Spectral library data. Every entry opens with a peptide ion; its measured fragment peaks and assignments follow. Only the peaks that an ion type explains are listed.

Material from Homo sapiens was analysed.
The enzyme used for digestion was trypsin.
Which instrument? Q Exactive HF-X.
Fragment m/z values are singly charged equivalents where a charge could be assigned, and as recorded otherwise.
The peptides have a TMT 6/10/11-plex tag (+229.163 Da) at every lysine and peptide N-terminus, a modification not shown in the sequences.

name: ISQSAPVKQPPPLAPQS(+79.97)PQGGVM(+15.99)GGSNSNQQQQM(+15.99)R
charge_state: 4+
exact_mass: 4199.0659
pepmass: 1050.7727
peak_list:
  - [101.071, 2, "imm. Q"]
  - [175.119, 11, "y1"]
  - [214.119, 2, "int(GGV)"]
  - [230.171, 22, "cleaved tag"]
  - [258.156, 3, "y2-CH4SO"]
  - [315.260, 2, "a1"]
  - [322.155, 5, "y2"]
  - [340.162, 3, "int(PQGG)"]
  - [343.255, 6, "b1"]
  - [379.234, 5, "int(PPLA)"]
  - [386.215, 5, "y3-CH4SO"]
  - [393.117, 3, "int(PQS(+79.97))"]
  - [405.250, 7, "int(PPPL)"]
  - [450.213, 6, "y3"]
  - [476.287, 15, "int(PPPLA)"]
  - [514.274, 4, "y4-CH4SO"]
  - [558.345, 2, "b3"]
  - [578.272, 6, "y4"]
  - [642.333, 4, "y5-CH4SO"]
  - [645.377, 4, "b4"]
  - [682.446, 4, "int(PVKQ)"]
  - [706.332, 4, "y5"]
  - [716.415, 10, "b5"]
  - [834.389, 3, "y6"]
  - [912.539, 3, "b7"]
  - [948.432, 2, "y7"]
  - [971.467, 3, "y8-CH4SO"]
  - [1035.464, 3, "y8"]
  - [1085.510, 3, "y9-CH4SO"]
  - [1172.542, 2, "y10-CH4SO"]
  - [1229.558, 2, "y11-CH4SO"]
  - [1241.802, 2, "a8"]
  - [1269.795, 22, "b8"]
  - [1286.584, 10, "y12-CH4SO"]
  - [1350.583, 6, "y12"]
  - [1369.859, 11, "a9"]
  - [1397.854, 100, "b9"]
  - [1433.619, 4, "y13-CH4SO"]
  - [1494.906, 21, "b10"]
  - [1497.616, 2, "y13"]
  - [1563.964, 4, "a11"]
  - [1591.961, 6, "b11"]
  - [1774.101, 10, "a13"]
  - [1785.069, 2, "b13-NH3"]
  - [1802.098, 30, "b13"]
  - [1845.140, 8, "a14"]
  - [1856.110, 4, "b14-NH3"]
  - [1873.134, 52, "b14"]
  - [2098.240, 2, "b16"]
  - [2167.269, 4, "b17-H3PO4"]
Conf.: 99%

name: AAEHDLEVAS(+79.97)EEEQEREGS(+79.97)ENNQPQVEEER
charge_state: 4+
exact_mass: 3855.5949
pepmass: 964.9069
peak_list:
  - [101.071, 1, "imm. Q"]
  - [102.055, 1, "imm. E"]
  - [110.071, 10, "imm. H"]
  - [175.119, 8, "y1"]
  - [201.123, 3, "int(DL-CO)"]
  - [226.119, 4, "int(QP)"]
  - [229.118, 2, "int(DL)"]
  - [230.170, 3, "cleaved tag"]
  - [243.134, 1, "int(LE)"]
  - [253.093, 2, "int(HD)"]
  - [301.207, 1, "b1"]
  - [304.162, 6, "y2"]
  - [325.187, 1, "int(PQV)"]
  - [358.161, 1, "int(DLE)"]
  - [372.245, 3, "b2"]
  - [433.204, 3, "y3"]
  - [473.292, 2, "a3"]
  - [501.287, 16, "b3"]
  - [562.247, 4, "y4"]
  - [610.351, 4, "a4"]
  - [638.346, 20, "b4"]
  - [661.316, 4, "y5"]
  - [725.377, 1, "a5"]
  - [735.363, 3, "b5-H2O"]
  - [753.373, 100, "b5"]
  - [789.374, 2, "y6"]
  - [838.462, 10, "a6"]
  - [866.457, 25, "b6"]
  - [869.403, 1, "y7-NH3"]
  - [886.427, 26, "y7"]
  - [967.505, 9, "a7"]
  - [977.489, 3, "b7-H2O"]
  - [995.500, 56, "b7"]
  - [997.455, 1, "y8-NH3"]
  - [1014.488, 1, "y8"]
  - [1066.574, 2, "a8"]
  - [1076.558, 1, "b8-H2O"]
  - [1094.568, 10, "b8"]
  - [1165.606, 2, "b9"]
  - [1234.627, 2, "b10-H3PO4"]
  - [1242.571, 1, "y10"]
  - [1371.610, 1, "y11"]
  - [1497.653, 1, "y13-H3PO4"]
  - [1911.843, 2, "y16-H3PO4"]
  - [2039.905, 2, "y17-H3PO4"]
  - [2168.946, 3, "y18-H3PO4"]
  - [2297.989, 3, "y19-H3PO4"]
  - [2427.031, 2, "y20-H3PO4"]
Conf.: 99%